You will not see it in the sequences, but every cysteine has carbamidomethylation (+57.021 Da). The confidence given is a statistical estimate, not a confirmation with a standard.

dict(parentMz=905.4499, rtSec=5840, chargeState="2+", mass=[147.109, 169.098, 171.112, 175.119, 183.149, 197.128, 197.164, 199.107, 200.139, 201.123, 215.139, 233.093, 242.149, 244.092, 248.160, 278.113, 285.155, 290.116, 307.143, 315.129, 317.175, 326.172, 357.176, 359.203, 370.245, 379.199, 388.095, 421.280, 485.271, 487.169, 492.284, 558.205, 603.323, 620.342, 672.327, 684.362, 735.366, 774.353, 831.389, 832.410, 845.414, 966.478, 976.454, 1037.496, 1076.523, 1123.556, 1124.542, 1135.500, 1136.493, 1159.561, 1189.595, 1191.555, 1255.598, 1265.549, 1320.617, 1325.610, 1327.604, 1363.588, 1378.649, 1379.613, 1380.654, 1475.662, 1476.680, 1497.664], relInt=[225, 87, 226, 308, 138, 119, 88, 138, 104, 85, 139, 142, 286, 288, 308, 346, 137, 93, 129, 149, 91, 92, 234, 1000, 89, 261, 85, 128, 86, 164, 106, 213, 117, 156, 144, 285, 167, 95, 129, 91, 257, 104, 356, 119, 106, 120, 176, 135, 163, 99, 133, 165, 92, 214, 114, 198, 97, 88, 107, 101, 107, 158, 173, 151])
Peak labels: 248.16 y_2 +TK, 379.20 y_3 +M, 492.28 y_4 +L, 620.34 y_5 +Q, 735.37 y_6 +D, 1123.56 y_10, 1325.61 y_12 +AM, 370.25 b_3 +KLQ, 485.27 b_4 +D, 845.41 b_8, 976.45 b_9 +M, 603.32 y_5-17, 290.12 int AMS, 315.13 int QDA, 357.18 int LQD
Candidates, best first:
1. KLQDAMSAMVDQLMTK, probability 0.99
Modified residues: none; Elemental formula: C75H132N20O25S3; Calculated mass: 1808.8835 Da; Precursor mass error: +1.0 ppm; Bonds covered: 10 of 15; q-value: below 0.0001; Residues the ladder does not order: K1-Q3, A5-M6, S7-A8, T15-K16

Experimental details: Enzyme used for proteolysis: trypsin. Run on Orbitrap Fusion Lumos.